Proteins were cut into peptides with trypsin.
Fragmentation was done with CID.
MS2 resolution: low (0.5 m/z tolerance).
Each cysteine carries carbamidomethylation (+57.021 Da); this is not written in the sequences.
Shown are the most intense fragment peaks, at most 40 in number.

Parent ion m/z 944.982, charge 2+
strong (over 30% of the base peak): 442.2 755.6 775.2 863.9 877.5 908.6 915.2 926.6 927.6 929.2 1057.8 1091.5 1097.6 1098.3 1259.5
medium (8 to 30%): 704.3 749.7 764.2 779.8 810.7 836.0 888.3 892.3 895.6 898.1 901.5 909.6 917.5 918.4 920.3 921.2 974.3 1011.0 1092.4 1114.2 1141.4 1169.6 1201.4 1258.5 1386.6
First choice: FAGQVQGPESIAFDPLGR
ID confidence: 90%
Mods: none
Theoretical neutral mass: 1887.9479 Da
Bonds covered: 8 of 17
Order not shown by the fragments: F1-A2, G3-V5, P8-S10, F13-D14, P15-R18
Annotation:
y_7	775.2
y_4	442.2
y_16^2	836.0
y_12	1258.5
y_6	704.3
y_11	1201.4
y_13	1386.6
y_8	888.3